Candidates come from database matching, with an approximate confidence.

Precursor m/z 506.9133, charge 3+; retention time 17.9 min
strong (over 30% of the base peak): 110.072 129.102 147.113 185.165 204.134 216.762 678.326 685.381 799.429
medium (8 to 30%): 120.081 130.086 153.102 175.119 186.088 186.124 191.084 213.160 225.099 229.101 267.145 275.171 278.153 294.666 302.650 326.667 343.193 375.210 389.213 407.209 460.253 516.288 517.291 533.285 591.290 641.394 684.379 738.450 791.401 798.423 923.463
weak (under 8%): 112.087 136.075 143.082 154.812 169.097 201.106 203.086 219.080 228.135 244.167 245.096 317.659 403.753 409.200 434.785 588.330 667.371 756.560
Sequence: HSKPMM[Oxidation]LSMANAGK
Match confidence: about even, 50%
Lower-ranked matches: HSKPM[Oxidation]MLSMANAGK, about even, 50%
Taxon: Echinococcus multilocularis
Peak identities (first sequence):
imm H: 110.07
y1-18: 129.10
y1-17: 130.09
y1: 147.11
y2-18: 186.12
y2: 204.13
b2: 225.10
y3: 275.17
y4: 389.21
y5: 460.25
y6: 591.29
y7: 678.33
y8: 791.40

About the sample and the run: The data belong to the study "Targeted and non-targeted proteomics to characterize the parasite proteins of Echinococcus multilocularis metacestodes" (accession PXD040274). This sample is of Echinococcus multilocularis origin. Conditions of this sample: material: metacestode vesicle tissue; method: nanoLC C18, Q Exactive, data-dependent label-free. The digestion used trypsin. Fragmentation was carried out by HCD.